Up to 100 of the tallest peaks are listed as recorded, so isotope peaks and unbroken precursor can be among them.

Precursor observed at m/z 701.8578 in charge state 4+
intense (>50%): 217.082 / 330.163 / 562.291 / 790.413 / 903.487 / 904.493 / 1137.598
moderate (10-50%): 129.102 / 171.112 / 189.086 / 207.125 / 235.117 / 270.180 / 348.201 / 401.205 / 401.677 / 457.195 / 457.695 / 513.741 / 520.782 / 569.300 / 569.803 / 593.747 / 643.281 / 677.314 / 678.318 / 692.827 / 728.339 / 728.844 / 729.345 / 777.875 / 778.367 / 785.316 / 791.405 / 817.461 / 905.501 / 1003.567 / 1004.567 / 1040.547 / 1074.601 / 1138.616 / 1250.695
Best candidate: KTC[Carbamidomethyl]EEHQLC[Carbamidomethyl]VVAVLPHILDTGATGR (99%)
Chemical formula: C119H198N36O38S2 | Error: -3.1 ppm | Explained intensity: 63% | Observed mass: 2803.402 Da | Order taken from the database: K1-H6, T20-R25
Assigned peaks: 171.112 is int(VA), 207.125 is int(PH-CO), 235.117 is int(PH), 270.180 is int(VVA), 330.163 is y7-H2O^2, 348.201 is int(LPH), 457.195 is b7^2, 457.695 is b7^2 iso1, 513.741 is b8^2, 520.782 is y10^2, 562.291 is y6, 569.300 is y11^2, 569.803 is y11^2 iso1, 593.747 is b9^2, 643.281 is b10^2, 677.314 is y7, 678.318 is y7 iso1, 692.827 is b11^2, 728.339 is b12^2, 728.844 is b12^2 iso1, 729.345 is b12^2 iso2, 777.875 is b13^2, 785.316 is b6, 790.413 is y8, 903.487 is y9, 1040.547 is y10, 1137.598 is y11, 1250.695 is y12
Probably co-isolated: SELAVSSELDLLK/2 at m/z 702.38, with 217.082 is b2, 401.205 is b4, 817.461 is y7, 904.493 is y8, 1003.567 is y9, 1074.601 is y10

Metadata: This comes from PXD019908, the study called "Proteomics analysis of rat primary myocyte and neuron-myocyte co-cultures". Organism of origin: Rattus norvegicus. Proteins were subjected to digestion with trypsin. Data were collected on Q Exactive.